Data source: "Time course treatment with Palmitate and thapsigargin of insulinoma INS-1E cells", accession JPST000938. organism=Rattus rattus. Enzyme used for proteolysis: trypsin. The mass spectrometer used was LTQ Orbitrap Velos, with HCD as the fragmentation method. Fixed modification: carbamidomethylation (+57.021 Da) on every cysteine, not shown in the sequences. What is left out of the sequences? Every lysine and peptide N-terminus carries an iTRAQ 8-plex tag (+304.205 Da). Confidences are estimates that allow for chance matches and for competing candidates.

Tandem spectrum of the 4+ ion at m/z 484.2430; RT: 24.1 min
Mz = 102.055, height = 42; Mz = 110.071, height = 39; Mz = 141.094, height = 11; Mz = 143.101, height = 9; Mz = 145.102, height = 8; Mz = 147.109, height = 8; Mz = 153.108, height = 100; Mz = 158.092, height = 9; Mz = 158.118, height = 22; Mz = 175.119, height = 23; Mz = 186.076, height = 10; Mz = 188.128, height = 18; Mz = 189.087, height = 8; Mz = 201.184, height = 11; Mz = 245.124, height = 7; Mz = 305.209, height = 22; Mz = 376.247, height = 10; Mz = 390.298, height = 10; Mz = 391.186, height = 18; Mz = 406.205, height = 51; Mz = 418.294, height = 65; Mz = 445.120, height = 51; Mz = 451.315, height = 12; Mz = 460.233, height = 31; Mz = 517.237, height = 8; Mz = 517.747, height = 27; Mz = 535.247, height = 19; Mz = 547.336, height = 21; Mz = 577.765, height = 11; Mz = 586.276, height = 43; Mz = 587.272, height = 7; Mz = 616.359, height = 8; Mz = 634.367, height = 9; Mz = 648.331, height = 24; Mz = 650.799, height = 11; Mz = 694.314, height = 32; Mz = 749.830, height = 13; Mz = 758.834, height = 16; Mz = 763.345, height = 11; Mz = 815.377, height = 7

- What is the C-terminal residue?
  R (arginine).

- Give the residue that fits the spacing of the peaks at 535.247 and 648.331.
  The step is 113.084; leucine or isoleucine (L/I) has residue mass 113.084 and matches it.

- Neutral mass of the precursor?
  Mass (neutral) 1932.943 Da, computed as (m/z − 1.00728) × 4.

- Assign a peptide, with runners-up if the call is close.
  1. LESEHDRDLEGSSR [99%]

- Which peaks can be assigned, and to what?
  imm. E	102.055
imm. H	110.071
y_1-NH3	158.092
y_1	175.119
y_2-NH3	245.124
whole tag	305.209
a_1	390.298
y_10 3+	391.186
y_4	406.205
b_1	418.294
y_8 2+	460.233
y_5-H2O	517.237
y_9 2+	517.747
y_5	535.247
b_2	547.336
y_10-NH3 2+	577.765
y_10 2+	586.276
b_3-H2O	616.359
b_3	634.367
y_6	648.331
y_11 2+	650.799
y_12 2+	694.314
y_13-H2O 2+	749.830
y_13 2+	758.834

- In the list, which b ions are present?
  b1, b2 and b3.